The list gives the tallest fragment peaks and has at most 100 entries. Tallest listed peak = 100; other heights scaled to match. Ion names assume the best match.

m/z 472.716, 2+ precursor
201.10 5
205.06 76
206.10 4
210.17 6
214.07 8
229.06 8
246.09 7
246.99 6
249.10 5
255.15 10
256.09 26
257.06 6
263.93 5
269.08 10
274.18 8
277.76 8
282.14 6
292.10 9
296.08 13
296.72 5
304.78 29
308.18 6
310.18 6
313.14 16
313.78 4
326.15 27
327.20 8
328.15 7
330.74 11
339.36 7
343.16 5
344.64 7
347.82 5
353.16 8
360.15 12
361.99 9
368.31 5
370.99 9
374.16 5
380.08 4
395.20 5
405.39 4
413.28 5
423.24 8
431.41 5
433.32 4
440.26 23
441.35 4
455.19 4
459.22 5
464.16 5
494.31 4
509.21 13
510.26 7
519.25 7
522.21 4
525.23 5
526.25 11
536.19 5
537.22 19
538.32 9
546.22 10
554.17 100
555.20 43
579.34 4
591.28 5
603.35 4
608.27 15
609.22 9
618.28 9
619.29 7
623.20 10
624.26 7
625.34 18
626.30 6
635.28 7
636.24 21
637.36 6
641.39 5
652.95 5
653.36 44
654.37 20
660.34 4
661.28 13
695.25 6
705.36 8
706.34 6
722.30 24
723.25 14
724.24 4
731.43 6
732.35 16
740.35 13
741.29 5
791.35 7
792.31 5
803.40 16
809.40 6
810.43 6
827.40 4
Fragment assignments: y2 205.06 | y3-H2O 274.18 | y3 292.10 | b3-H2O 308.18 | b3 326.15 | b4-NH3 423.24 | b4 440.26 | b4 13C 441.35 | b5-H2O 536.19 | b5-NH3 537.22 | b5-NH3 13C 538.32 | b5 554.17 | b5 13C 555.20 | b6-H2O 635.28 | b6-NH3 636.24 | b6-NH3 13C 637.36 | b6 653.36 | b6 13C 654.37 | b7-H2O 722.30 | b7-H2O 13C 723.25 | y7-H2O 732.35 | b7 740.35 | b7 13C 741.29 | b8-H2O 809.40 | b8-NH3 810.43 | b8 827.40
Sequences that fit:
  GHMNNVSSV (99%)
Elemental formula: C37H61N13O14S | Explained intensity: 48% | Specificity: one end was not made by the enzyme | Residues the ladder does not order: G1-M3

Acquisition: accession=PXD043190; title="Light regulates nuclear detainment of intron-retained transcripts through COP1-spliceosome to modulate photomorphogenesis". Source organism: Arabidopsis thaliana. Enzyme: trypsin. For these measurements the instrument was Orbitrap Fusion and fragmentation was done by HCD. Fragments were measured at unit resolution, so match them within 0.5 m/z.